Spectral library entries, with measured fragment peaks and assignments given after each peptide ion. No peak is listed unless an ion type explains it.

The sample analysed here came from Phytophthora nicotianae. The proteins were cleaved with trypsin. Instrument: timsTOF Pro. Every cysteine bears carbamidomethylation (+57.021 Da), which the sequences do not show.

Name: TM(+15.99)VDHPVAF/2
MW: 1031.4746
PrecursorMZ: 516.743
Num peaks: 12
237.123 11 y2
398.683 18 b7++
433.248 20 y4
499.194 11 int M(+15.99)VDH
600.254 58 b5
685.334 25 y6
697.301 29 b6
768.369 18 a7
784.400 100 y7
796.366 25 b7
867.394 44 b8
931.436 10 y8
Match confidence: 0.99

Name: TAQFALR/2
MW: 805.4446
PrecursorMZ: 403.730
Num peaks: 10
288.205 2 y2
301.155 2 b3
342.219 1 y3-NH3
359.245 15 y3
448.224 1 b4
506.313 61 y4
617.347 39 y5-NH3
634.372 100 y5
688.382 3 y6-NH3
705.408 32 y6
Match confidence: 0.99

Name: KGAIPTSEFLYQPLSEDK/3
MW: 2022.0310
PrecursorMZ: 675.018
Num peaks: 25
292.131 2 int YQ
391.183 3 y3
478.216 6 y4
568.345 6 b6
591.307 4 y5
604.325 4 b11++
604.827 6 b11++ iso1
637.370 4 b7-H2O
670.341 2 y6-H2O
688.353 100 y6
716.882 2 b13++
766.410 3 b8-H2O
784.421 33 b8
798.396 8 y7-H2O
799.389 15 y7-NH3
816.413 31 y7
903.498 2 a9
931.488 50 b9
962.460 2 y8-NH3
979.476 39 y8
1044.575 42 b10
1092.563 10 y9
1207.635 10 b11
1335.704 2 b12
1653.796 3 y14
Match confidence: 0.99

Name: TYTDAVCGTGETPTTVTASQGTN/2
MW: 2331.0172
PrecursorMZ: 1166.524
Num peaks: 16
419.194 11 y4
506.222 30 y5
577.258 15 y6
651.301 49 b6
678.309 100 y7
777.384 14 y8
811.329 25 b7
868.355 6 b8
878.433 22 y9
969.404 26 b9
1076.527 73 y11
1155.468 26 b11
1177.575 21 y12
1256.524 33 b12
1363.642 6 y14
2023.912 8 b20-H2O
Match confidence: 0.99

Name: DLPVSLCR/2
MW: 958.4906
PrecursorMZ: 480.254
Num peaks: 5
448.233 2 y3
535.268 53 y4
616.324 2 y5-H2O
634.335 36 y5
731.390 100 y6
Match confidence: 0.99